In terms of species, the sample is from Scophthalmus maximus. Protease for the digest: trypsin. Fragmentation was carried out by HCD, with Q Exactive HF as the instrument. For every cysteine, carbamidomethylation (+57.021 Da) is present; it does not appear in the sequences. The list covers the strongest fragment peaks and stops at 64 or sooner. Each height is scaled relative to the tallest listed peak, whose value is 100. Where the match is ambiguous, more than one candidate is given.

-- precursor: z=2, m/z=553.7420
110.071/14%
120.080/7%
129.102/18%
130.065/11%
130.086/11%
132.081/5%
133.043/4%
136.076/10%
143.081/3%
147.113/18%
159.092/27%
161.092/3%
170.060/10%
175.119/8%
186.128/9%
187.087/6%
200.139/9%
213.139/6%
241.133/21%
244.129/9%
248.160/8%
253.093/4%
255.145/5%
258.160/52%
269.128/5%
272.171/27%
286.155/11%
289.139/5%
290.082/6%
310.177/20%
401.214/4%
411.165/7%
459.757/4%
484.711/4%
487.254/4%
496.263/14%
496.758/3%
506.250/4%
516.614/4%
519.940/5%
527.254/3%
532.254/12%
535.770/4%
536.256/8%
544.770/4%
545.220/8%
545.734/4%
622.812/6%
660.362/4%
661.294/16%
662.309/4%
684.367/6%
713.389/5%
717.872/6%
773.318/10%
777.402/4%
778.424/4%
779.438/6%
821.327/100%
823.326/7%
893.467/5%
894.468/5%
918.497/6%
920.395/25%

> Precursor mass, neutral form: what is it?
The m/z less the proton mass (1.00728), all multiplied by 2, is 1105.469 Da.

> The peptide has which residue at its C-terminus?
Residue: arginine (R).

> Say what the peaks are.
y6 at 821.327, a2 at 258.160, Imm-W at 159.092, y2 at 272.171, y7 at 920.395, y5 at 661.294, y4 at 532.254, b2 at 286.155, y1 at 175.119, y6^2 at 411.165, int. CE at 290.082, y2-NH3 at 255.145, Imm-C(cam) at 133.043, y3 at 401.214

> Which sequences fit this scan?
#1 WVCEMEPR (prob. 99%)

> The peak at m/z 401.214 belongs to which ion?
It is y3 at m/z 401.214: the last 3 residues (EPR), charge 1+.

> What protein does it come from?
Putative CD209 antigen-like protein 2 (SMAX5B_000488, A0A2U9CLI8), residues 507 to 514 (other genes whose proteins hold it: 1).